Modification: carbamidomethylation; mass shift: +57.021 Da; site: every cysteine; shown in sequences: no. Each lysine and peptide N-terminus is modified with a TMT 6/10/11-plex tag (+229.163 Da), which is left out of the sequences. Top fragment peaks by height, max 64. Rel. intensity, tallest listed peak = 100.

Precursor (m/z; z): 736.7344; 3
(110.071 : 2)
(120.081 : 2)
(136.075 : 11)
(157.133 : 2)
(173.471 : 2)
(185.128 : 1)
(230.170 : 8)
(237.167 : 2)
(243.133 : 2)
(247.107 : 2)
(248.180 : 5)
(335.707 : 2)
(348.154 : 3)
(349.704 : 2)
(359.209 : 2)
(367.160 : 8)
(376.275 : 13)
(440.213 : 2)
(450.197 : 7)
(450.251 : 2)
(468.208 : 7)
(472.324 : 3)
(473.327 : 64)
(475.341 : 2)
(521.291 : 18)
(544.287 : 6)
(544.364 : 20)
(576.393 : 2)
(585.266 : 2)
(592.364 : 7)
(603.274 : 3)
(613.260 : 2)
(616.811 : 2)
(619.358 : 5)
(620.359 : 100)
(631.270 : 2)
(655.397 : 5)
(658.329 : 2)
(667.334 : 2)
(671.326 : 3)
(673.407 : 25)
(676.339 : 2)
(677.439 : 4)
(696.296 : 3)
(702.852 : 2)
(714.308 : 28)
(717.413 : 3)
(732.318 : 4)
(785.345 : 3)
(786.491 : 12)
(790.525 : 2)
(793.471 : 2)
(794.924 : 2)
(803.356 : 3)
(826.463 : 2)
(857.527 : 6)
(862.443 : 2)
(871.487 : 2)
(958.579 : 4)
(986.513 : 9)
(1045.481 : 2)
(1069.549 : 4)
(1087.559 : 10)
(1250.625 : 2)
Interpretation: GYAVPPGDTYTAIEAPK (confidence 99%)
Formula: C96[13C]8H160N20[15N]2O30
Mass error: -3.0 ppm
Share of listed intensity explained: 74%
Bond coverage: 14 of 16
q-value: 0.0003
From protein: NADH-ubiquinone oxidoreductase 49 kDa subunit-like protein (CTHT_0057080, G0SCG0)
Species: Chaetomium thermophilum
Measured neutral mass: 2207.181 Da
Residues whose order the peaks leave open: G1-Y2, P6-G7
Assigned peaks: 376.275 y1; 473.327 y2; 237.167 y2(2+); 544.364 y3; 673.407 y4; 786.491 y5; 857.527 y6; 958.579 y7; 794.924 y13(2+); 450.251 b2; 521.291 b3; 620.359 b4; 717.413 b5; 871.487 b7; 986.513 b8; 1087.559 b9; 1250.625 b10; 655.397 y4-18; 1069.549 b9-18; 592.364 a4; 157.133 AI-28 internal; 185.128 AI internal; 243.133 IE internal; 367.160 PPGD internal; 468.208 PPGDT internal; 631.270 PPGDTY internal; 136.075 imm. Y; 230.170 tag ion

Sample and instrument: The sample under study is from Thermochaetoides thermophila. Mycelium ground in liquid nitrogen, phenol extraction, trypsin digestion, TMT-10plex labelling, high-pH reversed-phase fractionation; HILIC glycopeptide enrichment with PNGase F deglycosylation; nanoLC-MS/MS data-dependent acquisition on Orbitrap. enzyme=trypsin. Precursors were fragmented using HCD; instrument: Q Exactive Plus.